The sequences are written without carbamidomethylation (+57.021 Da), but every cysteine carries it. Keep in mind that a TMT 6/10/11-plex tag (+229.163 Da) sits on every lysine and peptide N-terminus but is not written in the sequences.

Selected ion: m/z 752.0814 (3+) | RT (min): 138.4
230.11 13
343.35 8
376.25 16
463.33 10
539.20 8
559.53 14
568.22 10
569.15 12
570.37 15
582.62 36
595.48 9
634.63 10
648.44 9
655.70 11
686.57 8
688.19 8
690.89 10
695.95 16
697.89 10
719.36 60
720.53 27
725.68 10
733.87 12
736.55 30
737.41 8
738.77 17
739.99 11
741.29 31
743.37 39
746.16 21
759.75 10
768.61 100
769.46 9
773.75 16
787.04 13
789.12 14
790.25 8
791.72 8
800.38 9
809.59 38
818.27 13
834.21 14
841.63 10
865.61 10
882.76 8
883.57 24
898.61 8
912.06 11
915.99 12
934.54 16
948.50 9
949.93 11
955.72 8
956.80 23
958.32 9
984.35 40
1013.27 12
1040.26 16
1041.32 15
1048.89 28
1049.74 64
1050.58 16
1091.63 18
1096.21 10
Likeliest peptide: IFNDKSPEEVFMAIR (fairly confident)
Modifications: only the fixed ones; Chemical formula: C97[13C]8H166N22[15N]2O28S; Intensity explained: 37%; Bond coverage: 8 of 14; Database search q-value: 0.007
Assignments:
b1 343.35
b6(2+) 582.62
b8-H2O(2+) 686.57
b4 719.36
b4+i 720.53
y6 736.55
y6+i 737.41
y11(2+) 768.61
b10(2+) 809.59
y7 865.61
b12(2+) 948.50
y14(2+) 956.80
b13(2+) 984.35
y9 1091.63

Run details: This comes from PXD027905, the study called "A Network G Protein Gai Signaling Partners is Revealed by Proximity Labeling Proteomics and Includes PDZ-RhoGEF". The origin of the sample is Homo sapiens. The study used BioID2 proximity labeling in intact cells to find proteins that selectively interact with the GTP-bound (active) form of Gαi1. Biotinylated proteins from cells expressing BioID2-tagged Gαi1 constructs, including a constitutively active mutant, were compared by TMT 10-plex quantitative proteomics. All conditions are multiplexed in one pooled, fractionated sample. Digestion protease: trypsin. How were the spectra acquired? On Orbitrap Fusion, using CID. Fragment m/z values are accurate only to about 0.5.